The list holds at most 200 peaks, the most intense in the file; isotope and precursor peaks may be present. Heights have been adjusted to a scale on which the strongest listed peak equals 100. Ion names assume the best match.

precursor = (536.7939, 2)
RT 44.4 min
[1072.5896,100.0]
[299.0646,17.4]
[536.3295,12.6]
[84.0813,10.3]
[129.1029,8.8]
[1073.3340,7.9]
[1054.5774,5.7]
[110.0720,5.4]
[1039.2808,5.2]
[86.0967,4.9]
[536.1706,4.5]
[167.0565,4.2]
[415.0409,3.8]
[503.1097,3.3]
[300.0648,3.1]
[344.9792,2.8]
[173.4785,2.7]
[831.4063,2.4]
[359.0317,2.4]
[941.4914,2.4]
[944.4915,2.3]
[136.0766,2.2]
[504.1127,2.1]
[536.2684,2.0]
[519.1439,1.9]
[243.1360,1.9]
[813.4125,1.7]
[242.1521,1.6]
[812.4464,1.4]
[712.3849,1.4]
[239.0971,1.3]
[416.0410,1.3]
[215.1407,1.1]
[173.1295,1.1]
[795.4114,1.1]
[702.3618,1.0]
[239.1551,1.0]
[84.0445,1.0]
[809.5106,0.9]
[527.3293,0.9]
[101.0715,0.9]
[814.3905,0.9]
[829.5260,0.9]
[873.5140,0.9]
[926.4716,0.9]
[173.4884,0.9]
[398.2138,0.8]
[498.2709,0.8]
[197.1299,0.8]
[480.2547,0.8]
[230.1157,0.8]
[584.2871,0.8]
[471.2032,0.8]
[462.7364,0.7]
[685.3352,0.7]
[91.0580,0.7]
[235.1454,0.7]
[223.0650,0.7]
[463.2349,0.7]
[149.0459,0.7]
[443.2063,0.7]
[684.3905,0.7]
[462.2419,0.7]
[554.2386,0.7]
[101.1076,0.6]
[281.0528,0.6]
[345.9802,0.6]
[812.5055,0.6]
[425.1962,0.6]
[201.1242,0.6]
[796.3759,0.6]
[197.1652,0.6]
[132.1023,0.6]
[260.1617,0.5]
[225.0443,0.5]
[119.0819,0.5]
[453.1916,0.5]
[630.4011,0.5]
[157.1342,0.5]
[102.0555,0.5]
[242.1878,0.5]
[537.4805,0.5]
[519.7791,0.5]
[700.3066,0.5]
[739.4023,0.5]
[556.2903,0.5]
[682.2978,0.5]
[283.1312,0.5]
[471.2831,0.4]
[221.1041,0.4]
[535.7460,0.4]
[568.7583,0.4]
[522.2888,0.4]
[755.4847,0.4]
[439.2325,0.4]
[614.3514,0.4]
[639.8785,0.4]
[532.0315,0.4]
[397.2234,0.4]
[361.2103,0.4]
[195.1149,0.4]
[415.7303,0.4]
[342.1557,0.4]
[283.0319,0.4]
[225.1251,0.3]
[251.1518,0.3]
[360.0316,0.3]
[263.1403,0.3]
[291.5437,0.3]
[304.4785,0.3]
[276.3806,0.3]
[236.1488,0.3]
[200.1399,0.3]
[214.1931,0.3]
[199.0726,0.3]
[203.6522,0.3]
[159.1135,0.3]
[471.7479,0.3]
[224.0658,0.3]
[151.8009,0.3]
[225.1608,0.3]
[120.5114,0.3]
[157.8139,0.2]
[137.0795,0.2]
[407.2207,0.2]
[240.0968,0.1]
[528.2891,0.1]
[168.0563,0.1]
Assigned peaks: 132.1023 (y1) | 260.1617 (y2) | 361.2103 (y3) | 498.2709 (y4) | 702.3618 (y6) | 831.4063 (y7) | 944.4915 (y8) | 242.1878 (b2) | 712.3849 (b6) | 407.2207 (b7++) | 941.4914 (b8) | 242.1521 (y2-H2O) | 243.1360 (y2-NH3) | 685.3352 (y6-NH3) | 225.1608 (b2-NH3) | 398.2138 (b7-H2O++) | 462.2419 (b8-H2O++) | 462.7364 (b8-NH3++) | 101.1076 (a1) | 214.1931 (a2) | 684.3905 (a6) | 528.2891 (prec-NH3++) | 1072.5896 (prec) | 84.0445 (E-H2O immonium) | 84.0813 (K-NH3 immonium) | 86.0967 (L/I immonium) | 101.0715 (Q immonium) | 102.0555 (E immonium) | 110.0720 (H immonium) | 463.2349 (b8-NH3++ M+1)
Sequence: KLEGFHTQI
Posterior probability: 0.90
Next best: none close
Modifications: none | Formula: C49H77N13O14 | Calculated mass: 1071.5713 Da | Intensity explained: 51% | Cleavages seen: 7 of 8 | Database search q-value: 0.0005 | Organism: Homo sapiens | Precursor neutral mass: 1071.573 Da

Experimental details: Biological source: Homo sapiens. Sample conditions: run type: fraction series; strain: SK-N-MC expressing HLA-A*02:01; material: cells; health: Ewing sarcoma; treatment: untreated; extract: HLA class I peptides (bb7.2 immunoprecipitation); fraction: 9. Protease treatment was omitted before the peptides were measured. Which instrument? Orbitrap Fusion.